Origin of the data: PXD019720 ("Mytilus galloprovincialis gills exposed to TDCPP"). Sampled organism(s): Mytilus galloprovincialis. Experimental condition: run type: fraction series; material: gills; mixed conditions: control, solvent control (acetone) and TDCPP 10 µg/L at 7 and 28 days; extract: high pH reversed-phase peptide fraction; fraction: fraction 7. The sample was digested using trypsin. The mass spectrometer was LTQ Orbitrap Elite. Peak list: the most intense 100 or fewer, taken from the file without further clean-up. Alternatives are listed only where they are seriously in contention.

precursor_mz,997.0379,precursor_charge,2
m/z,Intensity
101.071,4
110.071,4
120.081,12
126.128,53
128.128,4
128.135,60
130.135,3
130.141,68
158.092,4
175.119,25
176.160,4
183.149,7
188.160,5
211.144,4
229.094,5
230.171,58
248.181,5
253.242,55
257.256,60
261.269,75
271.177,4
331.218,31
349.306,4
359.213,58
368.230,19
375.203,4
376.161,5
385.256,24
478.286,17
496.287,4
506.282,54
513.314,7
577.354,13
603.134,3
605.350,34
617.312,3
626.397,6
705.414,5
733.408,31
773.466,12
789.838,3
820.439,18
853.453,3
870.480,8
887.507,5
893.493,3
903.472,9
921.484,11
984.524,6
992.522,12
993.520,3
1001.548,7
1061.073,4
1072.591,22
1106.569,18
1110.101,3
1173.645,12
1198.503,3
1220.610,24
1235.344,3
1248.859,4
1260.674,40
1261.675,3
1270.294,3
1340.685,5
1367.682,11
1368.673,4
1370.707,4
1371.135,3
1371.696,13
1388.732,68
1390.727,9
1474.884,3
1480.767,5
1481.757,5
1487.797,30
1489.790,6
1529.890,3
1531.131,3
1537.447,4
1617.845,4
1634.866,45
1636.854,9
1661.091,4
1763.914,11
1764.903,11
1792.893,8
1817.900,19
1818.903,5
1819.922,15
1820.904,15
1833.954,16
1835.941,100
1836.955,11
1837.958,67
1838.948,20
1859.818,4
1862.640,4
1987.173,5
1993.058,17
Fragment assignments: 101.071 (imm. Q) | 120.081 (imm. F) | 126.128 (reporter ion) | 128.128 (reporter ion) | 128.135 (reporter ion) | 130.135 (reporter ion) | 130.141 (reporter ion) | 158.092 (y1-NH3) | 175.119 (y1) | 183.149 (internal PL-CO) | 211.144 (internal PL) | 229.094 (internal NN) | 230.171 (whole tag) | 271.177 (y2-NH3) | 331.218 (a1) | 359.213 (b1) | 368.230 (y3-NH3) | 375.203 (internal FVQ) | 376.161 (internal NNF) | 385.256 (y3) | 478.286 (a2) | 496.287 (y4-NH3) | 506.282 (b2) | 513.314 (y4) | 577.354 (a3) | 605.350 (b3) | 626.397 (y5) | 705.414 (a4) | 733.408 (b4) | 773.466 (y6) | 820.439 (b5) | 870.480 (y7-NH3) | 887.507 (y7) | 893.493 (a6) | 903.472 (b6-H2O) | 921.484 (b6) | 984.524 (y8-NH3) | 992.522 (b7) | 993.520 (b7 M+1) | 1001.548 (y8) | 1072.591 (y9) | 1106.569 (b8) | 1173.645 (y10) | 1220.610 (b9) | 1260.674 (y11) | 1261.675 (y11 M+1) | 1367.682 (b10) | 1370.707 (y12-H2O) | 1371.696 (y12-NH3) | 1388.732 (y12) | 1480.767 (b11) | 1487.797 (y13) | 1617.845 (y14-NH3) | 1634.866 (y14)
Sequence: (+229.16)-EFVQSTANNFLQPLR
Estimated probability: 99%
Chemical formula: C87[13C]4H142N23[15N]O26 | Monoisotopic mass: 1992.0632 Da | Intensity explained: 62% | Backbone bonds with an ion: 13 of 14 | Order not fixed by the main ion series: P13-L14